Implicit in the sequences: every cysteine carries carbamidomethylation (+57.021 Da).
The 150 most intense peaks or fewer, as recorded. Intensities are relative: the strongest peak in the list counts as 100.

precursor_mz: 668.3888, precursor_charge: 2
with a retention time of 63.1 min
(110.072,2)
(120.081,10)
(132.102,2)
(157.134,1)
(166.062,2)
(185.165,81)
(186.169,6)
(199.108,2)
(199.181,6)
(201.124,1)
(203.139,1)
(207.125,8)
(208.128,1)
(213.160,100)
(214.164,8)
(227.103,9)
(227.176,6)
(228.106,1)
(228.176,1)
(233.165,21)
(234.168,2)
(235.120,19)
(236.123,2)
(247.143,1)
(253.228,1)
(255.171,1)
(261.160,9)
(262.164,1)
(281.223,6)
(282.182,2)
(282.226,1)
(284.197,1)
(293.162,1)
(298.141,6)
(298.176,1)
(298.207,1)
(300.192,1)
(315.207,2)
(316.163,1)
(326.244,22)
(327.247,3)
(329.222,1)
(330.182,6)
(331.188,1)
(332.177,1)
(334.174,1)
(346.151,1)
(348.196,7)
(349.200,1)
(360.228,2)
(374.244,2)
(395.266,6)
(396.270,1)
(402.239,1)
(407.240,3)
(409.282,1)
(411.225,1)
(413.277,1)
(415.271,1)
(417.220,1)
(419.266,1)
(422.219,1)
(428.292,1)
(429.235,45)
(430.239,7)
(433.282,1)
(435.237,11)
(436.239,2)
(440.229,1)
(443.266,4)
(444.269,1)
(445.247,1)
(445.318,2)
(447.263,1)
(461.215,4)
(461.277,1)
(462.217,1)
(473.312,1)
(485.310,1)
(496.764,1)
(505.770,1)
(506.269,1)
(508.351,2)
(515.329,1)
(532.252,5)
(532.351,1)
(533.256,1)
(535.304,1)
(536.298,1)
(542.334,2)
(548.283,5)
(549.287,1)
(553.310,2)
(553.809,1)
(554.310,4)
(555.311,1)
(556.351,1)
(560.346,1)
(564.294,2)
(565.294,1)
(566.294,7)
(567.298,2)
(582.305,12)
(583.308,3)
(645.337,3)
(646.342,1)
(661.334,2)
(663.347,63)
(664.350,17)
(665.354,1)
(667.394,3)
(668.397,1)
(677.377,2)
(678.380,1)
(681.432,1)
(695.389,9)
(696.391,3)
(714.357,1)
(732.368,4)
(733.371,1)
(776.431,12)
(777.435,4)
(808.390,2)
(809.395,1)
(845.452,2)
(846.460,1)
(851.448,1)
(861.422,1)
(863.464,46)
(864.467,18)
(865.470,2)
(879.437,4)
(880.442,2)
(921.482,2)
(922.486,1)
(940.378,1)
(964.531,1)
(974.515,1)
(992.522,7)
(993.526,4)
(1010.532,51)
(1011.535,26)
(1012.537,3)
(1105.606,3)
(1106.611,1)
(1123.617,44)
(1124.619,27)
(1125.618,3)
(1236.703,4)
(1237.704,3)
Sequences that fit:
1) VLLFSLPHPEAL [99%]
PTMs: none
Theoretical neutral mass: 1334.7598 Da
Mass error: +2.4 ppm
Bonds covered: 10 of 11
From protein: General transcription factor 3C polypeptide 2 (GTF3C2, Q8WUA4)
Location: 508-519
Neutral mass: 1334.763 Da
Order not fixed by the main ion series: P9-E10
What each peak is: b2 (213.160); a2 (185.165); y6 (663.347); y9 (1010.532); y8 (863.464); y4 (429.235); y10 (1123.617); y10 isotope (1124.619); y9 isotope (1011.535); b3 (326.244); int(LF-CO) (233.165); int(PH) (235.120); y8 isotope (864.467); y6 isotope (664.350); y7 (776.431); int(SLPH) (435.237); F immonium (120.081); int(LF) (261.160); int(PE) (227.103); b2 isotope (214.164); int(PH-CO) (207.125); y4 isotope (430.239); y5 (566.294); y9-H2O (992.522); int(LL-CO) (199.181); a2 isotope (186.169); int(LL) (227.176); int(PEA) (298.141); int(PHPEA) (532.252); y5-H2O (548.283); y7 isotope (777.435); int(PHPE) (461.215); y11 (1236.703); y9-H2O isotope (993.526); b3 isotope (327.247); y9 2nd isotope (1012.537); y10 2nd isotope (1125.618); y11 isotope (1237.704); y10-H2O (1105.606); y6-H2O (645.337); y8-H2O (845.452); y10-H2O(2+) (553.310); int(LF-CO) isotope (234.168); int(SLPH) isotope (436.239); a4 (445.318); int(PE-CO) (199.108); H immonium (110.072); int(LLF) (374.244); y5 isotope (567.298); int(PH) isotope (236.123); y8 2nd isotope (865.470); y1 (132.102); b5-H2O (542.334); y4-H2O (411.225); y10-H2O isotope (1106.611); int(LLFS) (461.277); y2 (203.139); b5 (560.346); y9(2+) (505.770); y6 2nd isotope (665.354); y5-H2O isotope (549.287); b4 (473.312); int(PHPEA) isotope (533.256); int(LF) isotope (262.164); y10-H2O(2+) isotope (553.809); y9-H2O(2+) (496.764); y9(2+) isotope (506.269); int(FSLP) (445.247); int(PE) isotope (228.106); int(SLP) (298.176); y8-H2O isotope (846.460); int(LL) isotope (228.176); y6-H2O isotope (646.342); int(PHPE) isotope (462.217); int(PH-CO) isotope (208.128); a5 (532.351); int(SL) (201.124)

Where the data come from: Taxonomy: Homo sapiens. Fragmentation used: HCD.